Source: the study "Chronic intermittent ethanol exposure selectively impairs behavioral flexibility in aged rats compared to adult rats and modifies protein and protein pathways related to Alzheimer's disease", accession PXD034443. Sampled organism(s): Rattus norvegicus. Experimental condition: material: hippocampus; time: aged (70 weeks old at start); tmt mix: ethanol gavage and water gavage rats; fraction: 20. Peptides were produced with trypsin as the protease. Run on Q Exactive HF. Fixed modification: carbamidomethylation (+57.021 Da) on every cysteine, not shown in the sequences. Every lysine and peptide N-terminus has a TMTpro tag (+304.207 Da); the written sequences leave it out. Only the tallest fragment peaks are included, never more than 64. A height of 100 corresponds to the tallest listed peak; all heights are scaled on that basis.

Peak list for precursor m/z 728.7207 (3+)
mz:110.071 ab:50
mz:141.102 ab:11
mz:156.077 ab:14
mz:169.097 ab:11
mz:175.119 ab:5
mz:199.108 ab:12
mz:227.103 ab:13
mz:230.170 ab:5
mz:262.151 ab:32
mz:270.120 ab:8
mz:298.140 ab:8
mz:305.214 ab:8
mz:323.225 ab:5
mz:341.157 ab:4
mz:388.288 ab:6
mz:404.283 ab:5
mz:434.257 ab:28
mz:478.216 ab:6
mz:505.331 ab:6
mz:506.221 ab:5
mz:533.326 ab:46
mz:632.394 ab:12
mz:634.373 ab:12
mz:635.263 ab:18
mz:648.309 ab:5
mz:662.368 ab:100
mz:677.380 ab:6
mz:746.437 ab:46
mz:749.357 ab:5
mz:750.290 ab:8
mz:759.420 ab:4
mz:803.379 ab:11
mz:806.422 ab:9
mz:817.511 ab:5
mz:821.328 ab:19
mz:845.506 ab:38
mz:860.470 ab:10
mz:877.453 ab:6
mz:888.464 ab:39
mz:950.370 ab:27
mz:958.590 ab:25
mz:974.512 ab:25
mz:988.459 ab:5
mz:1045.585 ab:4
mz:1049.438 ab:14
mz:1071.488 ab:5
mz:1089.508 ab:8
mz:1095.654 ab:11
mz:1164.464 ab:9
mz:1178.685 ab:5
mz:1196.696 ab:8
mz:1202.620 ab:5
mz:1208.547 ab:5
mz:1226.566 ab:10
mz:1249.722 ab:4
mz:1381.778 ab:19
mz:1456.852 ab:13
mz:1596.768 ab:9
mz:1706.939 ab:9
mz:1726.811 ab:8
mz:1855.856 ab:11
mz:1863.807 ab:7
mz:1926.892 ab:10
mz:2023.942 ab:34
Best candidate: VEVNVIHTANPVEHANH (99%)
Mods: only the fixed ones
Cleavages seen: 14 of 16
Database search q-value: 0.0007
Taxon: Rattus norvegicus
Identified fragments: 110.07 -> imm(H), 156.08 -> y1, 270.12 -> y2, 305.21 -> intact tag, 341.16 -> y3, 404.28 -> b1, 478.22 -> y4, 505.33 -> a2, 533.33 -> b2, 632.39 -> b3, 634.37 -> b9++, 648.31 -> PVEHAN internal, 746.44 -> b4, 803.38 -> y7, 817.51 -> a5, 845.51 -> b5, 958.59 -> b6, 988.46 -> y9, 1071.49 -> y10-H2O, 1089.51 -> y10, 1095.65 -> b7, 1178.69 -> b8-H2O, 1196.70 -> b8, 1208.55 -> y11-H2O, 1226.57 -> y11, 1249.72 -> b9-H2O, 1381.78 -> b10, 1706.94 -> b13